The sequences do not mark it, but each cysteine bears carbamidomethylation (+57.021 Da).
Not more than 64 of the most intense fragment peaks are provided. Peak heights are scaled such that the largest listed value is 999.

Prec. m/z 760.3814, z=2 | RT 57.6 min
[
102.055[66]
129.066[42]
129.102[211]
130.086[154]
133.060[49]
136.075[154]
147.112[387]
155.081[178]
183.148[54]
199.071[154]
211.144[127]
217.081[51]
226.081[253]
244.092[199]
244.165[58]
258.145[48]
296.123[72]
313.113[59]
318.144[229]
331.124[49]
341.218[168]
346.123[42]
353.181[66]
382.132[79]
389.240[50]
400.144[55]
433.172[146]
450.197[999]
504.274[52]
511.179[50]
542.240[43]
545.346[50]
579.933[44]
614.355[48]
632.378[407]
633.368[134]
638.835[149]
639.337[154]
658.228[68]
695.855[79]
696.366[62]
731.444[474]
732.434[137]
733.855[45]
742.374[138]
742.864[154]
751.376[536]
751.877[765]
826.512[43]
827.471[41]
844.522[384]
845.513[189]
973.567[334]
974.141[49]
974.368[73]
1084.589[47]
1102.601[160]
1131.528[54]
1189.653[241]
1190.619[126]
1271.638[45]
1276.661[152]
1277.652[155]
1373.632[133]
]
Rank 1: ENSSEELVSRLEK
Reliability: 99%
Calculated mass: 1518.7526 Da | Precursor error: -2.8 ppm | Protein match: ATP-binding cassette sub-family C member 6 (ABCC6, O95255) | Position in protein: 242-254 | Measured neutral mass: 1518.748 Da | Order taken from the database: L11-E12
Assigned peaks:
[
102.055[66] "a1"
129.066[42] "none"
129.102[211] "y1-18"
130.086[154] "y1-17"
133.060[49] "none"
136.075[154] "none"
147.112[387] "y1"
155.081[178] "none"
183.148[54] "none"
199.071[154] "int(SE-18)"
211.144[127] "none"
217.081[51] "int(SE)"
226.081[253] "b2-18"
244.092[199] "b2"
244.165[58] "none"
258.145[48] "y2-18"
296.123[72] "none"
313.113[59] "b3-18"
318.144[229] "none"
331.124[49] "b3"
341.218[168] "none"
346.123[42] "int(SEE)"
353.181[66] "none"
382.132[79] "none"
389.240[50] "y3"
400.144[55] "b4-18"
433.172[146] "none"
450.197[999] "none"
504.274[52] "none"
511.179[50] "none"
542.240[43] "none"
545.346[50] "y4"
579.933[44] "none"
614.355[48] "y5-18"
632.378[407] "y5"
633.368[134] "none"
638.835[149] "y11^2"
639.337[154] "y11^2 iso1"
658.228[68] "b6-18"
695.855[79] "y12^2"
696.366[62] "none"
731.444[474] "y6"
732.434[137] "none"
733.855[45] "none"
742.374[138] "none"
742.864[154] "none"
751.376[536] "precursor-18^2"
751.877[765] "precursor-17^2"
826.512[43] "y7-18"
827.471[41] "none"
844.522[384] "y7"
845.513[189] "none"
973.567[334] "y8"
974.141[49] "none"
974.368[73] "none"
1084.589[47] "y9-18"
1102.601[160] "y9"
1131.528[54] "b10"
1189.653[241] "y10"
1190.619[126] "none"
1271.638[45] "none"
1276.661[152] "y11"
1277.652[155] "none"
1373.632[133] "b12"
]

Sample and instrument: Sample source (organism): Homo sapiens. Conditions of this sample: method: Q Exactive, LC-MS/MS. The peptides result from digestion with trypsin. Peptide fragmentation: HCD.